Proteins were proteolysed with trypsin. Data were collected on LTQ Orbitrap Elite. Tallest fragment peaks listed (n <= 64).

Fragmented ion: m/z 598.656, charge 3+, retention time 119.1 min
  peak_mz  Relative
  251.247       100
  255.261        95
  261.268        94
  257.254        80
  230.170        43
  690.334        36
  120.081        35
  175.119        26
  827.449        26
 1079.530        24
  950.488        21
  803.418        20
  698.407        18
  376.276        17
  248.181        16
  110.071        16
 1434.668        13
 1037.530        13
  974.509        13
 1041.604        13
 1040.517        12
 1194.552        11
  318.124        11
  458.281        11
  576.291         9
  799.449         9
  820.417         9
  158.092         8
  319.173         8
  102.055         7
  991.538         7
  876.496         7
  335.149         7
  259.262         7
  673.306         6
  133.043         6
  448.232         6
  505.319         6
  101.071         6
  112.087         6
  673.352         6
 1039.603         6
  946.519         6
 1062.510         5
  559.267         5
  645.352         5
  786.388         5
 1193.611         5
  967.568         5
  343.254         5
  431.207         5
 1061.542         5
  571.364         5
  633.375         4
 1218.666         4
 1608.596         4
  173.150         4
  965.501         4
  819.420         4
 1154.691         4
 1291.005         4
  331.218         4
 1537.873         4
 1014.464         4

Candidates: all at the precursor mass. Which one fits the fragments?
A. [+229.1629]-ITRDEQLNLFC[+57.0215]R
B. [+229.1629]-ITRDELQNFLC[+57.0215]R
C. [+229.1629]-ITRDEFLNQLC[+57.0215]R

Select C ([+229.1629]-ITRDEFLNQLC[+57.0215]R). Matched ions (b and y): 6 for A, 7 for B and 12 for C.

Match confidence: 99%
Marked peaks: 175.12 y1, 335.15 y2, 448.23 y3, 576.29 y4, 690.33 y5, 803.42 y6, 950.49 y7, 1079.53 y8, 1194.55 y9, 343.25 b1, 991.54 b6, 1218.67 b8, 158.09 y1-NH3, 318.12 y2-NH3, 431.21 y3-NH3, 559.27 y4-NH3, 673.31 y5-NH3, 786.39 y6-NH3, 1062.51 y8-NH3, 1434.67 y11-NH3, 698.41 b4-NH3, 827.45 b5-NH3, 974.51 b6-NH3, 101.07 Imm-Q, 102.06 Imm-E, 112.09 Imm-R-NH3, 120.08 Imm-F, 133.04 Imm-C(cam), 230.17 tag ion